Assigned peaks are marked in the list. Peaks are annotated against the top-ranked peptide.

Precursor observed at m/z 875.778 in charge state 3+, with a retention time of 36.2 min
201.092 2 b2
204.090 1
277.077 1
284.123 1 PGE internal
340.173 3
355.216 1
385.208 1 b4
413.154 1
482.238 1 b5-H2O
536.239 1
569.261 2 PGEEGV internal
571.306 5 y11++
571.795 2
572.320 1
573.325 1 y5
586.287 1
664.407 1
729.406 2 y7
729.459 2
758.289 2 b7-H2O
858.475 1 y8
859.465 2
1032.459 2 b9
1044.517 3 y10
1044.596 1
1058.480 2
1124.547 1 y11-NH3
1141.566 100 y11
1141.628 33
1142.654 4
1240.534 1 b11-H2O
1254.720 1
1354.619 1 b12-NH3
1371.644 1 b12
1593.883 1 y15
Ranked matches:
- EALADM(ox)EQKPEIIPGEEGVVEVAR	very likely, 90%
Elemental formula: C112H185N29O41S | Monoisotopic mass: 2624.3003 Da | Backbone bonds with an ion: 9 of 23 | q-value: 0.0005 | Observed mass: 2624.312 Da

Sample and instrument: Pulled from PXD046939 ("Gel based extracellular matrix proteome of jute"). Sample origin: Corchorus olitorius. Conditions of this sample: strain: O-4; material: seedling. Digested with trypsin. For these measurements the instrument was TripleTOF 6600.